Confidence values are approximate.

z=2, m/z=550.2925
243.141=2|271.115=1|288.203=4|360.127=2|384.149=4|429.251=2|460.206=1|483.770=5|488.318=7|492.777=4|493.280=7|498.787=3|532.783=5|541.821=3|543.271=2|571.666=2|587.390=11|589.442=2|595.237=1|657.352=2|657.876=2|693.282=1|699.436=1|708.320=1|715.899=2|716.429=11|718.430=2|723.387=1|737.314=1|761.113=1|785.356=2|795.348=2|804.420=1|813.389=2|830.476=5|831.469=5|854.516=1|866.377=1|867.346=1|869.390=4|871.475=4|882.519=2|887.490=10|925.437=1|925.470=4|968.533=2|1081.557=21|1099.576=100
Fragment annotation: 1099.58 (precursor), 716.43 (y5), 587.39 (y4), 887.49 (y7), 488.32 (y3), 830.48 (y6), 483.77 (y8-H2O 2+), 492.78 (y8 2+), 384.15 (b4), 288.20 (y2), 925.47 (b8), 795.35 (b7-NH3), 595.24 (b6-NH3)
Interpretation: DPGNEVK(+72.02)LR (75%); else none of these (25%)

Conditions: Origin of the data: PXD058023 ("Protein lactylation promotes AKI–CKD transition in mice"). The sample under study is from Mus musculus. Sample details: material: kidney. The digesting enzyme was trypsin. Spectrometer: timsTOF Pro. Fragments with a clear isotope pattern were recalculated as singly charged ions.